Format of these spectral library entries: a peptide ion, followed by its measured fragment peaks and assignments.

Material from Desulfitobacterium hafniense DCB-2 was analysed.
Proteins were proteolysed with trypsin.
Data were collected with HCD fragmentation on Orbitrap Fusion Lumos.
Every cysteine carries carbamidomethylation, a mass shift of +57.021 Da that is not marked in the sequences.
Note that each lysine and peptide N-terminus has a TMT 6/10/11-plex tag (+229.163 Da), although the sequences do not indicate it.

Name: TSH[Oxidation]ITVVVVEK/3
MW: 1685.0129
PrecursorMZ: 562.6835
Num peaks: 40
110.072 17 imm. H
116.072 9
125.108 19
153.103 11
171.151 10 internal-VV-CO
173.130 10 internal-TV-CO
175.121 14
178.254 77
181.099 73
199.146 10 internal-VV
201.125 10 internal-TV
230.172 38 tag ion
264.163 100
286.158 9 b3++
294.184 15 y3-NH3++
319.698 10
375.215 12
376.279 58 y1
384.220 46 b5-H2O++
393.225 27 b5++
408.228 16
418.253 11 b2
433.754 10 b6-H2O++
434.256 10 b6-H2O++ iso1
475.276 13
487.312 9 y2-H2O
505.323 53 y2
527.319 27
553.298 17 b3-H2O
571.309 30 b3
604.393 70 y3
618.362 48
703.461 45 y4
717.432 16
802.530 20 y5
831.475 41
842.445 11
944.559 17
955.528 9
1027.601 16
ID confidence: 90%

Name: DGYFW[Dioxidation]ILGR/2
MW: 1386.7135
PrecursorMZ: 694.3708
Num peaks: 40
120.082 17 imm. F
136.077 10 imm. Y
158.094 17 y1-NH3
174.056 33
175.120 36 y1
178.250 100
178.257 39
215.116 12 y2-NH3
219.136 12
230.172 57 tag ion
232.143 18 y2
273.215 13
329.242 10
345.201 20 b1
351.735 27
366.148 14
380.246 17
422.791 46
436.788 38
479.334 20
493.331 64
528.850 79
537.292 18 a3
565.287 35 b3
659.356 62 y5-NH3
712.356 28 b4
729.384 53
844.572 11
902.433 21 a5
930.427 75 b5
986.510 10 y7
1015.518 13
1043.535 76 y8
1056.691 21
1158.565 24
1211.589 9
1212.578 10
1229.605 59
1232.617 22
1233.615 23
ID confidence: 90%

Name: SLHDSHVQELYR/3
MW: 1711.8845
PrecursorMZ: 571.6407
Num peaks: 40
110.072 100 imm. H
136.077 20 imm. Y
158.094 9 y1-NH3
175.121 27 y1
197.105 13 internal-SH-CO
209.142 9
225.100 19 internal-SH
230.172 62 tag ion
258.111 9 internal-QE
260.207 8
284.179 8 b3++
317.206 20 b1
317.229 7
321.159 11 y2-NH3
332.289 13
341.693 12 b4++
357.180 8 internal-VQE
376.279 46
402.296 13 a2
430.291 39 b2
430.737 8
439.742 18
451.271 12 y3
514.303 7
517.287 9
528.303 19
567.351 12 b3
580.314 8 y4
682.379 49 b4
691.349 7 y5-NH3
708.374 32 y5
751.401 9 b5-H2O
769.411 20 b5
807.442 44 y6
811.421 7
984.576 7
985.575 10
987.584 9
988.583 10
1032.536 7
ID confidence: 99%

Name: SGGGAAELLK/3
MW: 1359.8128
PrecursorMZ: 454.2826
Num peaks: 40
102.056 14 imm. E
173.094 2 internal-AE-CO
173.151 2
176.161 1
178.250 2
184.062 2
186.155 1
197.130 3
199.183 5
201.089 8 internal-AE
215.141 5
230.173 23 tag ion
248.183 2
280.159 1
289.210 2 a1
317.206 5 b1
331.258 3
359.253 2 y1-NH3
374.228 3 b2
375.277 2
376.280 100 y1
386.264 2
403.255 1 a3
431.250 6 b3
460.277 6 a4
488.272 45 b4
488.362 1
489.365 86 y2
531.315 41 a5
559.310 91 b5
602.352 18 a6
602.450 23 y3
630.347 65 b6
713.483 4 y4-H2O
715.401 1
731.396 25 a7
731.494 5 y4
759.391 72 b7
844.481 2 a8
872.476 5 b8
ID confidence: 99%